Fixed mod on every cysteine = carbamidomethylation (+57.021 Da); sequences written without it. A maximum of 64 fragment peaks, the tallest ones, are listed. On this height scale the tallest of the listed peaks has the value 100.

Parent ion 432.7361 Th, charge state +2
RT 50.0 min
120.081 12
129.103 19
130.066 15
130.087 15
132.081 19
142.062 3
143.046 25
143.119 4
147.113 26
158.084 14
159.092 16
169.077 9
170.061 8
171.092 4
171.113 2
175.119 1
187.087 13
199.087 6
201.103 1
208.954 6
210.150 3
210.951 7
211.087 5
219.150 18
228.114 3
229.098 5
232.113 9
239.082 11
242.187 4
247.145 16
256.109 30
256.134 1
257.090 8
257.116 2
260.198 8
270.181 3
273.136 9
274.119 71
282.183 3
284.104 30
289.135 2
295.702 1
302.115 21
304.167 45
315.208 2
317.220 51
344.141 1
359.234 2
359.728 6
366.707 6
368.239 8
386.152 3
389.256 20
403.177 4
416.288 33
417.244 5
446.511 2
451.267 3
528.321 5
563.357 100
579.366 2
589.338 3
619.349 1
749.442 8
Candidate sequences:
1) N(+0.98)WFVGLK | 99%
Precursor mass error: +4.1 ppm; Explained intensity: 64%; Bond coverage: 6 of 6; Organism: Homo sapiens; Precursor neutral mass: 863.458 Da
Fragment matches: 147.113: y(1) | 260.198: y(2) | 317.220: y(3) | 416.288: y(4) | 563.357: y(5) | 282.183: y(5)²⁺ | 749.442: y(6) | 302.115: b(2) | 129.103: y(1)-H2O | 130.087: y(1)-NH3 | 242.187: y(2)-H2O | 366.707: y(6)-NH3²⁺ | 284.104: b(2)-H2O | 274.119: a(2) | 143.119: GL-CO internal | 171.113: GL internal | 219.150: FV-CO internal | 247.145: FV internal | 270.181: VGL internal | 304.167: FVG internal | 120.081: imm(F) | 159.092: imm(W)

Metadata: Sample origin: Homo sapiens. Cleaved with trypsin. Spectra were acquired by HCD fragmentation.